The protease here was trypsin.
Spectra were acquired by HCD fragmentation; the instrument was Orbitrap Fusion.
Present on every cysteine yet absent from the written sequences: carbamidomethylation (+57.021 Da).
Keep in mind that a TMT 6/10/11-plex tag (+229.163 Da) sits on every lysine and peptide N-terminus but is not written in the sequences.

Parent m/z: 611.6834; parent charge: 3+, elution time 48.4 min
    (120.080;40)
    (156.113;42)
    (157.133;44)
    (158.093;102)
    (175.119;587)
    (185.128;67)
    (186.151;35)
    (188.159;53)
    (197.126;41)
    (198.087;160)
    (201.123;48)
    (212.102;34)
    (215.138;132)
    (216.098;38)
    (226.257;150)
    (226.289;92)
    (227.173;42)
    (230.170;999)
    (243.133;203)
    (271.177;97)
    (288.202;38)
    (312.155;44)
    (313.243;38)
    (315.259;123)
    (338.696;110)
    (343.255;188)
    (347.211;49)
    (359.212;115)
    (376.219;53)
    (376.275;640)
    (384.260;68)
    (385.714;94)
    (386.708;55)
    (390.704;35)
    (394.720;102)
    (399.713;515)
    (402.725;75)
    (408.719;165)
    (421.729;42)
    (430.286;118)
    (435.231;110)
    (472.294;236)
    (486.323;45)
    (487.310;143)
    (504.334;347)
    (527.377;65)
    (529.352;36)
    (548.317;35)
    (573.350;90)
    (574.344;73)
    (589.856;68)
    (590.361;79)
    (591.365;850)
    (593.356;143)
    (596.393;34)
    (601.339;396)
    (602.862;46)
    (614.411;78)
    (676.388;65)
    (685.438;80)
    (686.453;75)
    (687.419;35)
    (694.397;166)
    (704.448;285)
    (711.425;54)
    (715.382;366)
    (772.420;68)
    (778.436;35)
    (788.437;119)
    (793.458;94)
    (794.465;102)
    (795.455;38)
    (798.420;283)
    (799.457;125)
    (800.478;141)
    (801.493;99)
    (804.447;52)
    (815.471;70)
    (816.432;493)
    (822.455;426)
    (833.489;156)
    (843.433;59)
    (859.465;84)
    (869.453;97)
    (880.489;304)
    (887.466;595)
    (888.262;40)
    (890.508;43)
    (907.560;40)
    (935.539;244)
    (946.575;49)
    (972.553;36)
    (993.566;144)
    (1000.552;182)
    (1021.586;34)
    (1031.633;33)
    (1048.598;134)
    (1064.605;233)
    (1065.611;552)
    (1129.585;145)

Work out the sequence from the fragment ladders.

The precursor, m/z 611.6834 with charge state 3+, has neutral mass 1832.028 Da.

Stepping through the y ions from the C-terminus, beginning from water plus a proton (19.018):
y1 376.275: +357.257 = K(+229.16)
y2 504.334: +128.059 = Q
y3 591.365: +87.031 = S
y4 704.448: +113.083 = L/I
y5 833.489: +129.041 = E
y6 946.575: +113.086 = L/I
MH+ - last y ion: 886.46 = residues not identified by this step

The b-ion series, read from the N-terminus, with a start of 1.007 (one proton):
b1 359.212: +358.205 = E with the terminal +229.16
b2 472.294: +113.082 = L/I
b3 601.339: +129.045 = E
b4 715.382: +114.043 = N
b5 816.432: +101.050 = T
b6 887.466: +71.034 = A
b7 1000.552: +113.086 = L/I
b8 1129.585: +129.033 = E

ELENTALELSQK is the matched peptide, and its calculated mass is 1832.030 Da. The ladders do not distinguish L from I.

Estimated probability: 99%
Fragment matches: 230.170 = tag ion, 591.365 = y3, 376.275 = y1, 887.466 = b6, 816.432 = b5, 601.339 = b3, 715.382 = b4, 504.334 = y2, 704.448 = y4, 798.420 = b5-H2O, 472.294 = b2, 1000.552 = b7, 833.489 = y5, 1129.585 = b8, 487.310 = y2-NH3, 788.437 = a5, 359.212 = b1, 869.453 = b6-H2O, 573.350 = a3, 859.465 = a6, 574.344 = y3-NH3, 946.575 = y6, 486.323 = y2-H2O, 972.553 = a7, 687.419 = y4-NH3